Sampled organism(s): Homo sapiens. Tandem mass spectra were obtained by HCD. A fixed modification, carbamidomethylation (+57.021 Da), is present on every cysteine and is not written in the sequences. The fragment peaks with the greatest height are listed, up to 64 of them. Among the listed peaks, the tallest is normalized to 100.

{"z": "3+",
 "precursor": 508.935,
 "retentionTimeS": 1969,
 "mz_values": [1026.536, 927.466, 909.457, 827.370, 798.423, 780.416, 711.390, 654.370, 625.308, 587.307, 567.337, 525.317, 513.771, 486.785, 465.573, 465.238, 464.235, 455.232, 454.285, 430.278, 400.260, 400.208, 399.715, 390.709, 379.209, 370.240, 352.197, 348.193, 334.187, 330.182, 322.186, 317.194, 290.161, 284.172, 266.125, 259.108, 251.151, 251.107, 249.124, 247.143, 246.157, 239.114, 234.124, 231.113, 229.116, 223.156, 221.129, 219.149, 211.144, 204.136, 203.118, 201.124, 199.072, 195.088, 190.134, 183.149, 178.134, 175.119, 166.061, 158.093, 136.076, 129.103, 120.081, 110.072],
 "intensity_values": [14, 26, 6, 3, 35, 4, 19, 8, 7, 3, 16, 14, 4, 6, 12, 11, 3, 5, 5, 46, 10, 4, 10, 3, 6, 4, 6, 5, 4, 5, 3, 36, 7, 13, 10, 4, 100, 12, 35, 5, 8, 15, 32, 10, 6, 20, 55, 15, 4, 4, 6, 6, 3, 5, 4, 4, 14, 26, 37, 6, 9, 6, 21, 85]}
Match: IHTFVQ(+0.98)SGSHLAAR, probability 0.99
Modified residues: deamidation on Q6
Intensity explained: 73%
Bonds covered: 12 of 13
Protein: Catalase (CAT, P04040)
Location: 509-522
Organism: Homo sapiens
Residues whose order the peaks leave open: I1-H2
Assigned peaks:
| m/z | ion |
|---|---|
| 110.072 | imm H |
| 120.081 | imm F |
| 158.093 | y1-NH3+ |
| 175.119 | y1+ |
| 219.149 | internal-FV-CO |
| 221.129 | internal-TF-CO |
| 223.156 | a2+ |
| 231.113 | internal-TF-H2O |
| 239.114 | internal-HT |
| 246.157 | y2+ |
| 247.143 | internal-FV |
| 249.124 | internal-TF |
| 251.151 | b2+ |
| 284.172 | y5++ |
| 317.194 | y3+ |
| 322.186 | internal-HLA |
| 330.182 | internal-TFV-H2O |
| 334.187 | b3-H2O+ |
| 348.193 | internal-TFV |
| 352.197 | b3+ |
| 390.709 | y8-H2O++ |
| 399.715 | y8++ |
| 430.278 | y4+ |
| 455.232 | y9-H2O++ |
| 464.235 | y9++ |
| 513.771 | y10++ |
| 567.337 | y5+ |
| 587.307 | y11++ |
| 654.370 | y6+ |
| 711.390 | y7+ |
| 780.416 | y8-H2O+ |
| 798.423 | y8+ |
| 909.457 | y9-H2O+ |
| 927.466 | y9+ |
| 1026.536 | y10+ |